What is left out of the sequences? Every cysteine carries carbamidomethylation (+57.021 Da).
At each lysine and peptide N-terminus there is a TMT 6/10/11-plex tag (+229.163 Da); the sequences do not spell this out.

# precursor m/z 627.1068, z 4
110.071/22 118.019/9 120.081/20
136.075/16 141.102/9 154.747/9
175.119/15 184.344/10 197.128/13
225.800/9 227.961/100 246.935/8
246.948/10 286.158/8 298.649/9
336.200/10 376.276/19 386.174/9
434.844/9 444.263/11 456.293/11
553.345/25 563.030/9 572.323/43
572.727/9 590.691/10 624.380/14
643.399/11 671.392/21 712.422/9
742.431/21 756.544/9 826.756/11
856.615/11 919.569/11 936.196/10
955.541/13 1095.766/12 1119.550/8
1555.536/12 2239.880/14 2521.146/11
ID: DVQVAVNVAM[Oxidation]AATAPVVAPPALR
Confidence: 0.90
Modified residues: oxidation on M10
Calculated mass: 2504.3988 Da
Precursor error: -0.3 ppm
What each peak is: y1 (175.12); y4 (456.29); y5 (553.35); y6 (624.38); y9 (919.57); b2 (444.26); b3 (572.32); b4 (671.39); b5 (742.43); b7 (955.54); a4 (643.40)

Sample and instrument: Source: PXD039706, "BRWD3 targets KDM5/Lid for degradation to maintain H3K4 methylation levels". The sample was prepared from Drosophila melanogaster. Sample conditions: material: embryos; time: 18-24 h after egg laying; extract: anti-HA immunoprecipitation; mixed conditions: BRWD3-HA IP and Oregon-R control IP, 3 replicates each. The digesting enzyme was trypsin. Spectra were recorded on Orbitrap Fusion using HCD fragmentation.